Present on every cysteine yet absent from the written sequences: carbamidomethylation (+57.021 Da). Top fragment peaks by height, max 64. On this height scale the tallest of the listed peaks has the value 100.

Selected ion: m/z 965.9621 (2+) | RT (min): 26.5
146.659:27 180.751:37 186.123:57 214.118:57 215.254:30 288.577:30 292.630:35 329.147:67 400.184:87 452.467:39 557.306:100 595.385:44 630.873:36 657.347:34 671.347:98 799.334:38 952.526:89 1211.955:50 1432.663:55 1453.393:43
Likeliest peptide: NVDAVYDSDPAINPNAQK, 0.90
Formula: C82H127N23O31
Calculated monoisotopic mass: 1929.9068 Da
Explained intensity: 58%
Cleavages seen: 7 of 17
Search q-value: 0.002
Protein match: Uridylate kinase (pyrH, E6MF55)
Taxon: Pseudoramibacter alactolyticus
Neutral mass: 1929.910 Da
Annotated peaks: a(2) at 186.123 | b(2) at 214.118 | b(3) at 329.147 | b(4) at 400.184 | y(5) at 557.306 | y(6) at 671.347 | y(9) at 952.526 | y(13) at 1432.663

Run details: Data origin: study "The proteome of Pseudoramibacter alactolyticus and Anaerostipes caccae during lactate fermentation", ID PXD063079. Organisms in this study: Anaerostipes caccae and Pseudoramibacter alactolyticus. The digest was prepared with trypsin. Spectra from Q Exactive, fragmentation method HCD.